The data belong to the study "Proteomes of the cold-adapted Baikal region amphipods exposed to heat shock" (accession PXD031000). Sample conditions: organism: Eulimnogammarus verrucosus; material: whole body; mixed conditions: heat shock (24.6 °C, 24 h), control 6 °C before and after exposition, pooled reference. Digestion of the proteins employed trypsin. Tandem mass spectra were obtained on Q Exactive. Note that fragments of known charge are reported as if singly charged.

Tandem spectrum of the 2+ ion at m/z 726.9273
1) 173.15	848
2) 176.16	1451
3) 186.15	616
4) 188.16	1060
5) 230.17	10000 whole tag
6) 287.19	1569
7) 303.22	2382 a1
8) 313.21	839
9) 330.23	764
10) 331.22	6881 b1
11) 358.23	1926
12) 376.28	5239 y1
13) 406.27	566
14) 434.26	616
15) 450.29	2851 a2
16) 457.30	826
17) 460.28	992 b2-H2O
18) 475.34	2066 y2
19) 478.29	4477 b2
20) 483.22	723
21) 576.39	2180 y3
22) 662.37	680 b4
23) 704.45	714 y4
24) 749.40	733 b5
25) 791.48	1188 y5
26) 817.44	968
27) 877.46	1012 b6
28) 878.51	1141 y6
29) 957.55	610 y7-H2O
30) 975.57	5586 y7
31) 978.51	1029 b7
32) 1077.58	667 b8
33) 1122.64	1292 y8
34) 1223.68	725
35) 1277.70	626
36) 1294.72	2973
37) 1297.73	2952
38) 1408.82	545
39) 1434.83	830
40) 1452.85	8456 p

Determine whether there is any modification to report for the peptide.
Yes, a TMT 6/10/11-plex tag on the N-terminus and a TMT 6/10/11-plex tag on K9.

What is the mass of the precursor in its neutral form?
1451.840 Da, found by subtracting 1.00728 from the m/z and multiplying the difference by 2.

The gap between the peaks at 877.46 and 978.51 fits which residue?
That is a gap of 101.05, so it matches threonine (T) (residue mass 101.05).

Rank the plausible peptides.
[TMT6plex]-TFPSSQTVK[TMT6plex] [0.99]

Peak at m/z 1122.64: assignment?
The signal at m/z 1122.64 is annotated y8: the last 8 residues (FPSSQTVK), charge 1+.

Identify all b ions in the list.
b1, b2, b4, b5, b6, b7 and b8.